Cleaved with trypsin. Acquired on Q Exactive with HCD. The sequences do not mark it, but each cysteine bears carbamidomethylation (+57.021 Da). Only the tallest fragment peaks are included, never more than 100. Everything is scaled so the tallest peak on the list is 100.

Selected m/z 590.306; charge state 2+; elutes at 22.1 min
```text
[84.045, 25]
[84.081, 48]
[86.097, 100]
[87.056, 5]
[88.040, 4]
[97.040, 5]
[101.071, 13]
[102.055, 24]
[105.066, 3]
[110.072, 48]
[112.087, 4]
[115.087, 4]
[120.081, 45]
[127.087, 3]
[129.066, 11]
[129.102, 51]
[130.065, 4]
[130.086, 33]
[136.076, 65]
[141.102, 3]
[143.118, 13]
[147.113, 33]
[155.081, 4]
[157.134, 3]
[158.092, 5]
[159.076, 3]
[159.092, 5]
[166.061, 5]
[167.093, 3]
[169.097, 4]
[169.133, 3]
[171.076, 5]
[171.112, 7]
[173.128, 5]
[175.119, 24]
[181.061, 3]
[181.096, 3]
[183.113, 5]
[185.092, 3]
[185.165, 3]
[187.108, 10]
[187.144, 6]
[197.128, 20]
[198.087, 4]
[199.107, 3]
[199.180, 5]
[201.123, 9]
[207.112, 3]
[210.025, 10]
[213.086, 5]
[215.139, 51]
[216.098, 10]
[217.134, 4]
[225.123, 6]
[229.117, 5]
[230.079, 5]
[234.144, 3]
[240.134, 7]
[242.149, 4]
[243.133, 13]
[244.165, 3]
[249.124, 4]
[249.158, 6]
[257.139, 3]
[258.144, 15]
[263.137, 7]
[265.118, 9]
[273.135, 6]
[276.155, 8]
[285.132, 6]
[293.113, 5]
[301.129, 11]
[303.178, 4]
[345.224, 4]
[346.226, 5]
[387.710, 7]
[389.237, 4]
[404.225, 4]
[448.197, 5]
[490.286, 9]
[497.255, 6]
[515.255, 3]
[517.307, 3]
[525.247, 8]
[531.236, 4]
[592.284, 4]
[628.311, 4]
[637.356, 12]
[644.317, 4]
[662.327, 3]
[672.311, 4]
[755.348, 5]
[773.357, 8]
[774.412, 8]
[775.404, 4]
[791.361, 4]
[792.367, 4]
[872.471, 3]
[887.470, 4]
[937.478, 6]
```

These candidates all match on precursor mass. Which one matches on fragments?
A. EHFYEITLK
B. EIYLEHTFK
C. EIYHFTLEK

Candidate C. Compare the matched b and y ions: 1 for A, 5 for B and 9 for C.

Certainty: 99%
Peak annotations: y1 = 147.113, y2 = 276.155, y3 = 389.237, y4 = 490.286, y5 = 637.356, y6 = 774.412, y6++ = 387.710, y7 = 937.478, b2 = 243.133, y1-H2O = 129.102, y1-NH3 = 130.086, y2-H2O = 258.144, b2-H2O = 225.123, b4-H2O = 525.247, b5-H2O = 672.311, b6-H2O = 773.357, a1 = 102.055, a2 = 215.139, internal-FT = 249.124, internal-HF-CO = 257.139, internal-YH-CO = 273.135, internal-HF = 285.132, internal-YH = 301.129, internal-YHF = 448.197, imm(E-H2O) = 84.045, imm(K-NH3) = 84.081, imm(L/I) = 86.097, imm(H) = 110.072, imm(F) = 120.081, imm(Y) = 136.076